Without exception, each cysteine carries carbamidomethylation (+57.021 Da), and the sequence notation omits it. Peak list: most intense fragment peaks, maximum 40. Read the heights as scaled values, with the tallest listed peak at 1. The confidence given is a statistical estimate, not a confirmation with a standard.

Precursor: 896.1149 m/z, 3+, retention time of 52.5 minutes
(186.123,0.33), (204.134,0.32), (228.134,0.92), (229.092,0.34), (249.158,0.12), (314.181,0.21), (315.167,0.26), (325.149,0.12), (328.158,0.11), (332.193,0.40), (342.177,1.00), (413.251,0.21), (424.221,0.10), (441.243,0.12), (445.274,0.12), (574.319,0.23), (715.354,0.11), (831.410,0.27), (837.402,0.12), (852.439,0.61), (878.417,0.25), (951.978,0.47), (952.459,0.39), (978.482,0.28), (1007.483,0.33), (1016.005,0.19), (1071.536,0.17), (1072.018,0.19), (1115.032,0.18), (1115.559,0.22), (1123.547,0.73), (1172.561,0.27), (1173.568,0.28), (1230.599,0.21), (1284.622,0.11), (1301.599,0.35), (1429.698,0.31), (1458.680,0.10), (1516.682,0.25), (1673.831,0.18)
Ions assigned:
204.134: y2
332.193: y3
445.274: y4
574.319: y5
831.410: y8
978.482: y9
1115.559: y10
1172.561: y11
1301.599: y12
1429.698: y13
715.354: y13^2
1673.831: y15
951.978: y18^2
1016.005: y19^2
1123.547: y21^2
228.134: b2
342.177: b3
441.243: b4
186.123: y2-18
315.167: y3-17
1007.483: y19-17^2
1071.536: y20-17^2
1115.032: y21-17^2
325.149: b3-17
424.221: b4-17
314.181: a3
413.251: a4
229.092: internal NN
1173.568: y11 isotope
Plausible peptides:
#1 INNVSQQGTAMIKEGHFAADEIQGK, 0.99
Mods: none; Elemental formula: C114H184N34O39S; Calculated monoisotopic mass: 2685.3181 Da; Intensity explained: 79%

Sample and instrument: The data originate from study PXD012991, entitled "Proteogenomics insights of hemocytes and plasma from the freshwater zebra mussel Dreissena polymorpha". Sample species: Dreissena polymorpha. The digestion used trypsin. Recorded on Q Exactive.